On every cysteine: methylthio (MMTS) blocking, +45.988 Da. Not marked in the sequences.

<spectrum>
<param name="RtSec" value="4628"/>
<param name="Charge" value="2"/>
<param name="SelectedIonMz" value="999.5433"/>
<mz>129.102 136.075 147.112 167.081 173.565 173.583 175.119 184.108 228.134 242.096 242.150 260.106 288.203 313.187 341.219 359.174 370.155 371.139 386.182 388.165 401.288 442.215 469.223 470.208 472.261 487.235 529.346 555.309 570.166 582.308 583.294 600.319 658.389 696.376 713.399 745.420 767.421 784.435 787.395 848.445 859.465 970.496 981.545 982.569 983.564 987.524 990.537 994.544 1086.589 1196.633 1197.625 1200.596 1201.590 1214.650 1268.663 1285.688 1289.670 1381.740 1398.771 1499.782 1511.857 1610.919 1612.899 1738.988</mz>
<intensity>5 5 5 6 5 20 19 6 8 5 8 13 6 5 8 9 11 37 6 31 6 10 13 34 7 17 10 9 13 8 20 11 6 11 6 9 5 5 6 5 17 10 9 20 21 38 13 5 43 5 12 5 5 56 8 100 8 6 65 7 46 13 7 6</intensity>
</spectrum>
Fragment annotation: 175.119 y1+ +R; 288.203 y2+ +L; 401.288 y3+ +L; 529.346 y4+ +Q; 658.389 y5+ +E; 745.420 y6+ +S; 859.465 y7+ +N; 987.524 y8+ +Q; 1086.589 y9+ +V; 1214.650 y10+ +Q; 1285.688 y11+ +A; 1398.771 y12+ +L; 1511.857 y13+ +L; 1610.919 y14+ +V; 1738.988 y15+ +Q; 260.106 b2+ +QM; 388.165 b3+ +Q; 487.235 b4+ +V; 600.319 b5+ +L; 713.399 b6+ +L; 784.435 b7+ +A; 970.496 y8-NH3+; 1196.633 y10-H2O+; 1197.625 y10-NH3+; 1268.663 y11-NH3+; 1381.740 y12-NH3+; 242.096 b2-H2O+; 370.155 b3-H2O+; 371.139 b3-NH3+; 469.223 b4-H2O+; 470.208 b4-NH3+; 582.308 b5-H2O+; 583.294 b5-NH3+; 696.376 b6-NH3+; 767.421 b7-NH3+; 994.544 b9-NH3+; 990.537 precursor-H2O++; 228.134 int(QV); 242.150 int(QL); 313.187 int(LAQ); 341.219 int(QVL); 359.174 int(MQV); 472.261 int(MQVL)
ID: QMQVLLAQVQNSEQLLR, secure, 99%
PTMs: none
Elemental formula: C85H148N26O27S
Calculated monoisotopic mass: 1997.0728 Da
Precursor mass error: -0.4 ppm
Matched intensity: 81%
Stretches of unproven order: Q1-M2

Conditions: This one is from Mus musculus. Lacrimal glands lysed in 8 M urea buffer, sonicated; 200 µg protein digested with trypsin/Lys-C on S-Trap; nanoLC (C18, 120 min gradient) on Orbitrap Fusion, DDA top-20 HCD, label-free quantitation. Conditions of this sample: material: lacrimal gland; strain: NOR/LtJ (NOD-derived); health: Sjögren's disease model (dry eye); time: 38 weeks of age; extract: urea lysate, S-Trap tryptic digest. Cleaved with trypsin. Acquisition details: instrument Orbitrap Fusion ETD, fragmentation HCD.